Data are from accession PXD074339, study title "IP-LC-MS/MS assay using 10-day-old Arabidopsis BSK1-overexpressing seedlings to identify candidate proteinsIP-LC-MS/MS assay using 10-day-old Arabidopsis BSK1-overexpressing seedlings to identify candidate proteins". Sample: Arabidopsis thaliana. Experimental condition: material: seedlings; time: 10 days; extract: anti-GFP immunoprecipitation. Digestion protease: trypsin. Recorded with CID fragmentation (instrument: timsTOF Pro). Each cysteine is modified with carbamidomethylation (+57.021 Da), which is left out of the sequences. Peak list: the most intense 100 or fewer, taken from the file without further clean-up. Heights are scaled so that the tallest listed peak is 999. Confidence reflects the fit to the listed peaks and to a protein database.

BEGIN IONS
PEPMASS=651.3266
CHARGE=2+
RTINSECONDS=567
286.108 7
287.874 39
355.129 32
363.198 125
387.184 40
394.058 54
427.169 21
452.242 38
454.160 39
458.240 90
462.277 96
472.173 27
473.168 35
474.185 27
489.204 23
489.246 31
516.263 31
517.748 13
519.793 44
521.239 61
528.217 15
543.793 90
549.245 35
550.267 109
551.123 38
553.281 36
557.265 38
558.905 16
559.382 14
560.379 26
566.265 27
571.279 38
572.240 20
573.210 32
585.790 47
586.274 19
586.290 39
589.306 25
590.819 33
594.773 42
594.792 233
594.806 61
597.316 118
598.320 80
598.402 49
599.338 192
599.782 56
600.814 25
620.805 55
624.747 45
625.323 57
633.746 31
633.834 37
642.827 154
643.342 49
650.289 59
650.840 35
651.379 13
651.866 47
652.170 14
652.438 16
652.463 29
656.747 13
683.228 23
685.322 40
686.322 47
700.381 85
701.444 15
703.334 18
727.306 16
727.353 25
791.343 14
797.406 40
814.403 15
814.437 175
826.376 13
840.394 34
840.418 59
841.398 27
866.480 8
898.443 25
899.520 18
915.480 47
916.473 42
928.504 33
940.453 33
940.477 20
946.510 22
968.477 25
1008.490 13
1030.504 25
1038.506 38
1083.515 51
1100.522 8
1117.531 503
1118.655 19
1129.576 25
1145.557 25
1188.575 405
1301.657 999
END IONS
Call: IASDTNTHVSTR
Confidence: 99%
PTMs: none
Share of listed intensity explained: 58%
Cleavages seen: 9 of 11
Order taken from the database: S10-R12
Annotation:
363.198 y3
462.277 y4
599.338 y5
700.381 y6
814.437 y7
915.480 y8
458.240 y8^2+
1030.504 y9
1117.531 y10
1188.575 y11
594.792 y11^2+
703.334 b7
840.394 b8
797.406 y7-17
898.443 y8-17
1100.522 y10-17
550.267 y10-18^2+
585.790 y11-18^2+
586.274 y11-17^2+
685.322 b7-18
1008.490 b10-18
642.827 precursor-17^2+
1301.657 precursor
586.290 y11-18^2+ M+1
841.398 b8 M+1